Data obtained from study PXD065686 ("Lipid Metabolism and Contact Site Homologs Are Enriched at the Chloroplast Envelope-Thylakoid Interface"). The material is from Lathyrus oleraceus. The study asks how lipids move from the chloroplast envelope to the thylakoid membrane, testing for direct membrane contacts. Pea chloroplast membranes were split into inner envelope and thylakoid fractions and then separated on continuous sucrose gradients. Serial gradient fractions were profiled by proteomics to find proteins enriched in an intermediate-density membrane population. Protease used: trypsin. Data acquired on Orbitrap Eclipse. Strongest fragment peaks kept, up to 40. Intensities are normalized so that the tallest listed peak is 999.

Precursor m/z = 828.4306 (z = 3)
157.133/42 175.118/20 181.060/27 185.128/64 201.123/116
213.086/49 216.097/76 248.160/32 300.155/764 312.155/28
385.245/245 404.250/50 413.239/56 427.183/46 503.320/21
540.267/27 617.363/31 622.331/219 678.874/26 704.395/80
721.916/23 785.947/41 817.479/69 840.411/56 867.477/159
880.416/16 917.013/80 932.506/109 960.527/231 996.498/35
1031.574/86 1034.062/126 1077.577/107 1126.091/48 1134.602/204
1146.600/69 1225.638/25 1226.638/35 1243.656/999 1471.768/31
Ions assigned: 175.118 -> y1 | 216.097 -> b2 | 721.916 -> y12^2+ | 785.947 -> y13^2+ | 867.477 -> y14^2+ | 917.013 -> y15^2+ | 960.527 -> y16^2+ | 1034.062 -> y17^2+ | 1077.577 -> y18^2+ | 1126.091 -> y19-NH3^2+ | 1134.602 -> y19^2+
Suggested sequence: SQNSFSVYQQYLANRPVNVLR
Posterior probability: 90%
Also possible: -
Mods: none
Monoisotopic mass: 2482.2717 Da
Error: -0.7 ppm
Bonds covered: 9 of 20
Protein: glutamate synthase (ferredoxin) (KIW84_032656, A0A9D4XTP6)
Residues the ladder does not order: S1-Q2, Q10-L20
Likely interfering peptide: IADIPDVDLSNVGVTK (2+, m/z 828.45): 185.128 -> b2 | 248.160 -> y2 | 300.155 -> b3 | 404.250 -> y4 | 413.239 -> b4 | 503.320 -> y5 | 617.363 -> y6 | 704.395 -> y7 | 817.479 -> y8 | 932.506 -> y9 | 1031.574 -> y10 | 1146.600 -> y11 | 1243.656 -> y12 | 1471.768 -> y14